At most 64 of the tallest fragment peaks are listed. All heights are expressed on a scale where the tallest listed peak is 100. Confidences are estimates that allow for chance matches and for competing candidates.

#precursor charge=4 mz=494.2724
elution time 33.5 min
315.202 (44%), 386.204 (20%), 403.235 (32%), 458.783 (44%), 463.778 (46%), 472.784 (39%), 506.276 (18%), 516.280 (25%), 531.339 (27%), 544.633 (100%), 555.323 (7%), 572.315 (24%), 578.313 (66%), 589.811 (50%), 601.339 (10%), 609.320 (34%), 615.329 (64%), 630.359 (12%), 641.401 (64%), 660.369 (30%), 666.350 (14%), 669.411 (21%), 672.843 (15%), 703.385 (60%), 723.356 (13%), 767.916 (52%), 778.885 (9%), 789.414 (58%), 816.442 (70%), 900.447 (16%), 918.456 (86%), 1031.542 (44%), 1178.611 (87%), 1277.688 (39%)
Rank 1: LQTPEKVFLEEEKDLR
Confidence: 99%
Elemental formula: C88H144N22O29
Theoretical neutral mass: 1973.0470 Da
Mass error: +6.8 ppm
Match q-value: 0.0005
Residues whose order the peaks leave open: L1-Q2, D14-R16
Fragment assignments: 403.24: y_3, 531.34: y_4, 660.37: y_5, 789.41: y_6, 918.46: y_7, 1031.54: y_8, 516.28: y_8(2+), 1178.61: y_9, 589.81: y_9(2+), 1277.69: y_10, 703.39: y_11(2+), 767.92: y_12(2+), 816.44: y_13(2+), 544.63: y_13(3+), 578.31: y_14(3+), 386.20: y_3-NH3, 900.45: y_7-H2O, 315.20: a_3, 601.34: int. PEKVF

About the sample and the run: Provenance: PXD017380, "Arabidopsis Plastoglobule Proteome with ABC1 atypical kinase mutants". Origin (species): Arabidopsis thaliana. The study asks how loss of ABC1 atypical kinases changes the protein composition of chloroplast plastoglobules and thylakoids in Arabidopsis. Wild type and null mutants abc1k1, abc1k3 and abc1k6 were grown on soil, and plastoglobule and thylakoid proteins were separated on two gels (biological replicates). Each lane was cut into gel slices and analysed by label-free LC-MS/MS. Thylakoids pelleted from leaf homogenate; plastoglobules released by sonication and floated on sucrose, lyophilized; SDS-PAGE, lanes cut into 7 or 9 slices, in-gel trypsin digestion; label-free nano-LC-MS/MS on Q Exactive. Digested with trypsin. Analysis was carried out on Q Exactive.